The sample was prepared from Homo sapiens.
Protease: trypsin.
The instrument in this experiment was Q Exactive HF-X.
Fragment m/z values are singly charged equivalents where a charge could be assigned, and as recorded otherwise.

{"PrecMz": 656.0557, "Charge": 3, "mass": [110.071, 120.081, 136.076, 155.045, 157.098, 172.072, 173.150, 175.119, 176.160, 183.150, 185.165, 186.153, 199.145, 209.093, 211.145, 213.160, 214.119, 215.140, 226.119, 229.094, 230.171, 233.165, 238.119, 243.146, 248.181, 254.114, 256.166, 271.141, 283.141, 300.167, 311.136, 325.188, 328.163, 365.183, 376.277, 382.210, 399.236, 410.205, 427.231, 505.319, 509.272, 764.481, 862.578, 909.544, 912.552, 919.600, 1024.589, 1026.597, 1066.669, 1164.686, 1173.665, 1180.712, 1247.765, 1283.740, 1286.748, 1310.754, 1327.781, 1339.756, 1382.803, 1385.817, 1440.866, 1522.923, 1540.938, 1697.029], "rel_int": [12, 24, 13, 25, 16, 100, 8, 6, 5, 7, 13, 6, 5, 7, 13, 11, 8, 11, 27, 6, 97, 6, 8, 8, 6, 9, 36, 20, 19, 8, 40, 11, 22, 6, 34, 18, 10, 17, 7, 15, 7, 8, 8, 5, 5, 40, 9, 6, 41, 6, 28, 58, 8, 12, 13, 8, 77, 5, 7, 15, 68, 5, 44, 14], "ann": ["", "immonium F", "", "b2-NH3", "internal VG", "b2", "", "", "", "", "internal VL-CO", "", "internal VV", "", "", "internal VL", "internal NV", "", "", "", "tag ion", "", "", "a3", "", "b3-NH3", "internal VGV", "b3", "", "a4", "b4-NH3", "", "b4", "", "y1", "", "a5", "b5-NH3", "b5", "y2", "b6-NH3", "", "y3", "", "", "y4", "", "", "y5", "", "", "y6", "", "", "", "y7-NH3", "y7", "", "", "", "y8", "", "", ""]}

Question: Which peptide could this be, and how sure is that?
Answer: {"GNVGVVLFNFGK[+229.1629]EK[+229.1629]": "very high, 99%"}

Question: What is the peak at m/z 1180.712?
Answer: You are looking at y6 at m/z 1180.712, which corresponds to the last 6 residues (NFGKEK), charge 1+.